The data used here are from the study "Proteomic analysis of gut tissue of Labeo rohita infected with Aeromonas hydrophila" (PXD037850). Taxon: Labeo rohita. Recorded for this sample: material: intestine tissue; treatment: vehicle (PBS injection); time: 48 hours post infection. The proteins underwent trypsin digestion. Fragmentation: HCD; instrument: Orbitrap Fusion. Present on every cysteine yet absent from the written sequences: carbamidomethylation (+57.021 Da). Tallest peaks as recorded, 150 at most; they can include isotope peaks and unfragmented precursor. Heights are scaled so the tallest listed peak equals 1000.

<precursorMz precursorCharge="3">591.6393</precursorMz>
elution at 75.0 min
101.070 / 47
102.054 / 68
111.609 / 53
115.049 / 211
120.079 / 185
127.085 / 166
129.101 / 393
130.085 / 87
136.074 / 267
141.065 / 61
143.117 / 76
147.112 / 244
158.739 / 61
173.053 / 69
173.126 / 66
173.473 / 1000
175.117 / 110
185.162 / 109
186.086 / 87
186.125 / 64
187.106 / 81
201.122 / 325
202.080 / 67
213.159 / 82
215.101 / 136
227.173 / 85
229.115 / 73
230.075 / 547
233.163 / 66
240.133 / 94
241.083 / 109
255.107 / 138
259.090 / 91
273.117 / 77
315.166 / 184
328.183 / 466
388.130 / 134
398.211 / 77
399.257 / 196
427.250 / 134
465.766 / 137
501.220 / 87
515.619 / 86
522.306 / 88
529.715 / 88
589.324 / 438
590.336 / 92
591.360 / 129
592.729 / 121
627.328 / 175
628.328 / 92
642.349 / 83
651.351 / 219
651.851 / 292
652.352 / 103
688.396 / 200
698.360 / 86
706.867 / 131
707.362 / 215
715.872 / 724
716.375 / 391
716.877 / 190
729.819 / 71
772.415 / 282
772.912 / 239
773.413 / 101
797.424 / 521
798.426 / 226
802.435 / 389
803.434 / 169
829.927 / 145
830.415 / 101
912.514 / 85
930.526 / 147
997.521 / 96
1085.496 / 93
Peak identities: 147.112 y1 +K, 589.324 y5, 688.396 y6 +V, 802.435 y7 +N, 930.526 y8 +K, 465.766 y8^2, 522.306 y9^2 +L, 651.351 y11^2 +EE, 715.872 y12^2 +E, 772.415 y13^2 +L, 829.927 y14^2 +D, 115.049 b2 +GG, 230.075 b3 +D, 1085.496 b10, 129.101 y1-18, 130.085 y1-17, 912.514 y8-18, 642.349 y11-18^2, 706.867 y12-18^2, 707.362 y12-17^2, 202.080 a3, 315.166 int. NVT, 388.130 int. EEE, 102.054 immonium E, 651.851 y11^2 13C, 652.352 y11^2 13C2, 716.375 y12^2 13C, 716.877 y12^2 13C2, 772.912 y13^2 13C, 773.413 y13^2 13C2, 803.434 y7 13C
Match: GGDLEEELKNVTNNLK
Confidence: confident
Mass error: +0.5 ppm
Source protein: Tropomyosin alpha-4 chain (H4Q32_004604, A0ABQ8MYT8)
Organism: Labeo rohita
Precursor neutral mass: 1771.896 Da